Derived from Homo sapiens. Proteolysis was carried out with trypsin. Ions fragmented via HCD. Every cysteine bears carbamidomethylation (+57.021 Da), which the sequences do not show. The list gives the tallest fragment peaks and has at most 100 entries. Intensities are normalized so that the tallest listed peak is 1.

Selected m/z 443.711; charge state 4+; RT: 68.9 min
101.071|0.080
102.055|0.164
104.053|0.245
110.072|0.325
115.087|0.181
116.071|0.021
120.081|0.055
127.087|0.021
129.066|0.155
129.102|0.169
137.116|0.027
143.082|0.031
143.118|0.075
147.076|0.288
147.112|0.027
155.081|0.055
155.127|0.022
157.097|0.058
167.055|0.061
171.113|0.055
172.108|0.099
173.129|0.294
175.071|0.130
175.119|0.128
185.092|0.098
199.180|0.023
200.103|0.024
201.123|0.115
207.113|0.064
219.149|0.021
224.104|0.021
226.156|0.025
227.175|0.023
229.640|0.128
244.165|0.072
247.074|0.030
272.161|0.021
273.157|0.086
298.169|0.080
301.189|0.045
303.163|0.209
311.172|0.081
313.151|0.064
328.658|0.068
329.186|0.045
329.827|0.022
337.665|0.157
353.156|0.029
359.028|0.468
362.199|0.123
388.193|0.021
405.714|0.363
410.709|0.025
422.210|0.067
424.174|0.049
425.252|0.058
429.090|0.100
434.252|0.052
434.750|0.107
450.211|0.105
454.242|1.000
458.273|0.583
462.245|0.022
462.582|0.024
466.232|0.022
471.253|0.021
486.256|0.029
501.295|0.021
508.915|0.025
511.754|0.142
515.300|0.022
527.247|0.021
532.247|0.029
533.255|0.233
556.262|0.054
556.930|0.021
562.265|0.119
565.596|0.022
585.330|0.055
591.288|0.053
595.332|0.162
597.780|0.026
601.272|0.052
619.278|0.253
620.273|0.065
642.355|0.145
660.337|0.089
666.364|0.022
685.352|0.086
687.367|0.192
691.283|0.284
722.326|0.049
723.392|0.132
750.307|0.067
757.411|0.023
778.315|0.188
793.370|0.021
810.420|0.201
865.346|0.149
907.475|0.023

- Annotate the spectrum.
  int GA-CO	101.071
imm. M	104.053
imm. H	110.072
int GA	129.066
a2	147.076
int PS-CO	157.097
y3-H2O^2	172.108
b2	175.071
y1	175.119
int PS	185.092
y4^2	229.640
int MD	247.074
y5^2	298.169
y9^3	303.163
int PSGA	313.151
int SGAH	353.156
y7^2	362.199
b4	388.193
y8^2	405.714
b9-H2O^2	424.174
int PSGAH	450.211
y9^2	454.242
y4	458.273
y10^2	511.754
b6	532.247
y16^3	533.255
y17^3	562.265
a7	591.288
y5	595.332
b7-H2O	601.272
b7	619.278
y6	666.364
y7	723.392
y8	810.420
b9	865.346
y9	907.475

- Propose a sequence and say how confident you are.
  #1 SSGRSGSMDPSGAHPSVR (confident)